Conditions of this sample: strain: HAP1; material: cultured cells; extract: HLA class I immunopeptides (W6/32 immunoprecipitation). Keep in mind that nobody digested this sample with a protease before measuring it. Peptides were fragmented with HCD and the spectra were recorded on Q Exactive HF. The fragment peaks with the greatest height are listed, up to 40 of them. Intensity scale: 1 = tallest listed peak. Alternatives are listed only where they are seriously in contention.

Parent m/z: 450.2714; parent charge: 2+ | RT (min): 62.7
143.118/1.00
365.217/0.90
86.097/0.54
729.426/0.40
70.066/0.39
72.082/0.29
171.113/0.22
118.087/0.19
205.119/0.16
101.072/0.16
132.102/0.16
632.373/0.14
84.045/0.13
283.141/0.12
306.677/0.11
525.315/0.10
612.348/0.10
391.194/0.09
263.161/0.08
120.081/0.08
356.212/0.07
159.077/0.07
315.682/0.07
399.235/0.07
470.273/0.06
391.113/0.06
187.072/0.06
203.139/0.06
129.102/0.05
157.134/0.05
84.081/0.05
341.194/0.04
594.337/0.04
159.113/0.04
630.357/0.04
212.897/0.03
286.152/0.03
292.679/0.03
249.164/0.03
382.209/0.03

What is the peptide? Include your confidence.
1. GLPSRIASV (0.90)

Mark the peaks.
118.087 -> y1 | 205.119 -> y2 | 632.373 -> y6 | 729.426 -> y7 | 365.217 -> y7^2+ | 171.113 -> b2 | 356.212 -> y7-H2O^2+ | 143.118 -> a2 | 159.077 -> int(AS) | 341.194 -> int(PSR) | 525.315 -> int(PSRIA) | 612.348 -> int(PSRIAS) | 70.066 -> imm(P) | 72.082 -> imm(V) | 86.097 -> imm(L/I)